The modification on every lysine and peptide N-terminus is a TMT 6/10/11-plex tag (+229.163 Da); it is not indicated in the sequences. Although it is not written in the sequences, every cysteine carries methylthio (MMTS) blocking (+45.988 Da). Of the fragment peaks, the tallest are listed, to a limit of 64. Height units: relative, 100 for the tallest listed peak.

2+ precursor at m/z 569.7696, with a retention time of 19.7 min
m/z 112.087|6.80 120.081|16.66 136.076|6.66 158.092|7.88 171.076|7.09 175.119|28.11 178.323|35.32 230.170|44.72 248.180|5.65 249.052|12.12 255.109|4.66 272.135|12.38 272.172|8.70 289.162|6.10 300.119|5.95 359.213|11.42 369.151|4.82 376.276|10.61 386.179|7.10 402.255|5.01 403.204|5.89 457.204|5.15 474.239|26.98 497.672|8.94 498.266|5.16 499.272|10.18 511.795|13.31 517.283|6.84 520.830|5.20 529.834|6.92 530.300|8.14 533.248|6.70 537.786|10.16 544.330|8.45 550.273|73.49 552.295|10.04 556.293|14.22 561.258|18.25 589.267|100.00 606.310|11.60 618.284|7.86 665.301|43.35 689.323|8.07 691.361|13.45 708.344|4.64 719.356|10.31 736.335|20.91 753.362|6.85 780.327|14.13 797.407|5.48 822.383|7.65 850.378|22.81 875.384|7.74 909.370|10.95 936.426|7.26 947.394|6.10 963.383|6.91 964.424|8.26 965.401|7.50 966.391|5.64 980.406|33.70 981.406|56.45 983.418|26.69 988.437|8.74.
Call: EDDFNNR
Certainty: 99%
Formula: C44[13C]4H72N13[15N]O18 | Theoretical neutral mass: 1137.5254 Da | Matched intensity: 53% | Bond coverage: 6 of 6 | From protein: Mitochondrial disaggregase (Clpb, Q60649) | Residues: 221-227 | Protein's organism: Mus musculus | Neutral mass: 1137.525 Da | Order taken from the database: none
Annotated peaks: 112.087 [immonium R-NH3], 120.081 [immonium F], 158.092 [y(1)-NH3], 175.119 [y(1)], 230.170 [cleaved tag], 272.135 [y(2)-NH3], 289.162 [y(2)], 359.213 [b(1)], 386.179 [y(3)-NH3], 403.204 [y(3)], 474.239 [b(2)], 533.248 [y(4)-NH3], 550.273 [y(4)], 561.258 [precursor-NH3++], 589.267 [b(3)], 665.301 [y(5)], 708.344 [a(4)], 736.335 [b(4)], 780.327 [y(6)], 822.383 [a(5)], 850.378 [b(5)], 936.426 [a(6)], 947.394 [b(6)-NH3], 964.424 [b(6)]

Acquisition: Organism(s): Mus musculus. Recorded for this sample: strain: C57BL/6J; material: quadriceps muscle; extract: TiO2 phosphopeptide enrichment (acetyl-lysine flow-through); sex: male; mixed groups: young, aged, aged + Corylin, pooled reference. Proteins were cut into peptides with trypsin. Measurements were performed with Orbitrap Fusion Lumos as the instrument.